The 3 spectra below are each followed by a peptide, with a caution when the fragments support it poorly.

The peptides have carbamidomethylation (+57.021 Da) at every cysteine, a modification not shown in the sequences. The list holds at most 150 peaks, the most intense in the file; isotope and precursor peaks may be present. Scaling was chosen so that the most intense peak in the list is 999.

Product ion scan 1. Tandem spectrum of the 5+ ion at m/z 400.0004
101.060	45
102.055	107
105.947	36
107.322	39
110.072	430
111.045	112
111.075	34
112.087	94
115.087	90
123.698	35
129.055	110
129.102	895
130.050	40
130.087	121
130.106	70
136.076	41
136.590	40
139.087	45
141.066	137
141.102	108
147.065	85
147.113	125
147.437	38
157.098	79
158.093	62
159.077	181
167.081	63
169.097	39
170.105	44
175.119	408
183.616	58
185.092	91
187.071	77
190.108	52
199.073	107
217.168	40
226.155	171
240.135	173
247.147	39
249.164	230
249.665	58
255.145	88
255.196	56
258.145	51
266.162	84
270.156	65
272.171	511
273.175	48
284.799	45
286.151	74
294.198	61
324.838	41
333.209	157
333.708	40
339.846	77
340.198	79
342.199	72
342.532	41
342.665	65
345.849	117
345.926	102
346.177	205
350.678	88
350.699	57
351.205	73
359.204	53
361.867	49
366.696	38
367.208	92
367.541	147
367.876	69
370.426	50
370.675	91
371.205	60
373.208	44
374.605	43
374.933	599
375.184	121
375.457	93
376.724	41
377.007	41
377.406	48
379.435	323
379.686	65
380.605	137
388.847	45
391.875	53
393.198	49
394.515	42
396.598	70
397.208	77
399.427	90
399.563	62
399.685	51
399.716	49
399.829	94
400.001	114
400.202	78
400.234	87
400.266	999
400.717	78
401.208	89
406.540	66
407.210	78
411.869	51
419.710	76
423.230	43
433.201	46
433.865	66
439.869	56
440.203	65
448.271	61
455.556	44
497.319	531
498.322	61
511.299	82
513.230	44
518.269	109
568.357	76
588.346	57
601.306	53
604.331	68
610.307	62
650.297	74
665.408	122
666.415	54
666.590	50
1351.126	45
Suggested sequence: unknown

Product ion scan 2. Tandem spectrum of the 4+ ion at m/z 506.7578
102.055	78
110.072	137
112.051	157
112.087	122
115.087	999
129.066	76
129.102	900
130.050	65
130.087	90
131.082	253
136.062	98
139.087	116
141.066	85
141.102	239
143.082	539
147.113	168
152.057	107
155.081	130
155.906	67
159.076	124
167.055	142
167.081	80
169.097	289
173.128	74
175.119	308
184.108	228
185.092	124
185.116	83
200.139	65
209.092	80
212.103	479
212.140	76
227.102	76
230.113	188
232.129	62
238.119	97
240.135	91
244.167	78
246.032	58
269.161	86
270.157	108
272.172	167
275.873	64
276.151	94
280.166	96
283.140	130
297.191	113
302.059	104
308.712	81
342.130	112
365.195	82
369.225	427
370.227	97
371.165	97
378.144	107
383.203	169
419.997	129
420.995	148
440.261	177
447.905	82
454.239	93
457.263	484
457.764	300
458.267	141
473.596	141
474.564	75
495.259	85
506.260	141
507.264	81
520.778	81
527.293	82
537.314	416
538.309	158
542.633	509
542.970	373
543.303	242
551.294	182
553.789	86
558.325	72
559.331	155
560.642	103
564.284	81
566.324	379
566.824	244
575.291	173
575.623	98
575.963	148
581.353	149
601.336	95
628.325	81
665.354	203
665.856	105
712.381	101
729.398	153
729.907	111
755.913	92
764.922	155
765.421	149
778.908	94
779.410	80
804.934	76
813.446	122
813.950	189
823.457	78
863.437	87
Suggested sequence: no peptide assigned

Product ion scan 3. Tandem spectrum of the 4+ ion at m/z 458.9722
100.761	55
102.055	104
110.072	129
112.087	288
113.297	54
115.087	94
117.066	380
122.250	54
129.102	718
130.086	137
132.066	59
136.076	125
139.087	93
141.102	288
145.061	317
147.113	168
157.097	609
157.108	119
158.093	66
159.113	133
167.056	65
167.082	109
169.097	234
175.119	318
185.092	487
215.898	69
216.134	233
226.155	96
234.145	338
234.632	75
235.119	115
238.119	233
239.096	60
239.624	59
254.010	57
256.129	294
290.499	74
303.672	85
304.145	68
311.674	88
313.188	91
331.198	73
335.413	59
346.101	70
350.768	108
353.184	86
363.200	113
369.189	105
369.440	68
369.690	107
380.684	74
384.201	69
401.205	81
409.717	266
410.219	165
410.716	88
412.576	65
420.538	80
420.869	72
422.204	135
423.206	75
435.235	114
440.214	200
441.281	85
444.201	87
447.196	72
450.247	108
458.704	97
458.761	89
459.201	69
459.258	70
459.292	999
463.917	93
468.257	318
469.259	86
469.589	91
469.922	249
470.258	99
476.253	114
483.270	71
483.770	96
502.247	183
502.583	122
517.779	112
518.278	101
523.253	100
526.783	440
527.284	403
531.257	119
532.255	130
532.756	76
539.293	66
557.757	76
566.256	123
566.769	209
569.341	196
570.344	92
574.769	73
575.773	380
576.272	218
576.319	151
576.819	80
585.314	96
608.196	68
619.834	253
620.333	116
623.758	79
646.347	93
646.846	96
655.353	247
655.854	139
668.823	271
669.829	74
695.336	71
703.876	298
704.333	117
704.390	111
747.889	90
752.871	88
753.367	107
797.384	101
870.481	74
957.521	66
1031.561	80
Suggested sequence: GSPSPASVSSGRKS(ph)PHSK 0.85; GSPSPASVSS(ph)GRKSPHSK 0.15
These differ only in where the modification sits.
Precursor mass error: +1.0 ppm
Explained peaks, assuming the first:
129.102 y1-H2O
526.783 y10-H3PO4^2+
527.284 y10-H3PO4^2+ isotope
575.773 y10^2+
117.066 a2
234.145 y2
468.257 y4
145.061 b2
703.876 y14-H3PO4^2+
256.129 int. SPA
112.087 imm(R-NH3)
668.823 y12^2+
619.834 y12-H3PO4^2+
655.353 y13-H3PO4^2+
238.119 int. SPA-H2O
216.134 y2-H2O
576.272 y10^2+ isotope
566.769 y10-H2O^2+
440.214 int. PSPAS
502.247 y14^3+
147.113 y1
576.319 y11-H3PO4^2+
655.854 y13-H3PO4^2+ isotope
130.086 y1-NH3
532.255 y9^2+
110.072 imm(H)
566.256 b7-H2O
502.583 y14^3+ isotope
531.257 y15^3+
620.333 y12-H3PO4^2+ isotope
704.390 y14-H3PO4^2+ isotope
450.247 y4-H2O
753.367 y14^2+ isotope
523.253 y9-H2O^2+
752.871 y14^2+
469.259 y4 isotope
353.184 int. PSPA
576.819 y11-H3PO4^2+ isotope
532.756 y9^2+ isotope
234.632 y4^2+
483.270 y9-H3PO4^2+
695.336 y13-H2O^2+

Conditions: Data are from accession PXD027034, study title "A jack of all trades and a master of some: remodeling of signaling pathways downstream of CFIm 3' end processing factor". The sample was taken from Homo sapiens. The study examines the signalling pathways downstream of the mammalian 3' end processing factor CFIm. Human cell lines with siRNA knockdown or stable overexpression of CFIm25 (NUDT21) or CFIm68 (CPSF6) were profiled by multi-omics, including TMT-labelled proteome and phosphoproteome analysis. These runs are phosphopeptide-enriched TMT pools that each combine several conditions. Acquired on Q Exactive HF.